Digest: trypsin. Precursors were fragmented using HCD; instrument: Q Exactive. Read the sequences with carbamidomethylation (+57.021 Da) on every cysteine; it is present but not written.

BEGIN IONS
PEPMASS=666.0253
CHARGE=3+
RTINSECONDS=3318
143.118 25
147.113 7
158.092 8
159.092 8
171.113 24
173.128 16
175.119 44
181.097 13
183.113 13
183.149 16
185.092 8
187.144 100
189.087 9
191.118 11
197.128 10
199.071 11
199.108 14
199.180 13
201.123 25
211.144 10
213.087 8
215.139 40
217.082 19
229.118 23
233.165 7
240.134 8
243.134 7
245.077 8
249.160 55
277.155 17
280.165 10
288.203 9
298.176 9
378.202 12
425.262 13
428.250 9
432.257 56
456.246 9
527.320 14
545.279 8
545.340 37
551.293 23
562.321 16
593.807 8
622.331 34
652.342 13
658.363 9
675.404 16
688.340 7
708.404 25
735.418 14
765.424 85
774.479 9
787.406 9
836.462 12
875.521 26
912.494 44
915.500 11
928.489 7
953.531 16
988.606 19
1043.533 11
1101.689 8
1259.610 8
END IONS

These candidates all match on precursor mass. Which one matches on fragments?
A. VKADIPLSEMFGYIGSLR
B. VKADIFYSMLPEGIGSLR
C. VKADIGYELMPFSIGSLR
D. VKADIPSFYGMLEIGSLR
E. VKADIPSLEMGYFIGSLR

(A)
The matched b and y ions number 11 for A, 5 for B, 5 for C, 5 for D and 8 for E.

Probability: 0.99
Fragment annotation: 175.119 -> y1 +R | 288.203 -> y2 +L | 432.257 -> y4 +GS | 545.340 -> y5 +I | 708.404 -> y6 +Y | 765.424 -> y7 +G | 912.494 -> y8 +F | 1043.533 -> y9 +M | 1259.610 -> y11 +SE | 527.320 -> b5 | 953.531 -> b9 | 158.092 -> y1-17 | 211.144 -> b2-17 | 199.108 -> b4-17(2+) | 280.165 -> int PLS-18 | 298.176 -> int PLS | 428.250 -> int KADI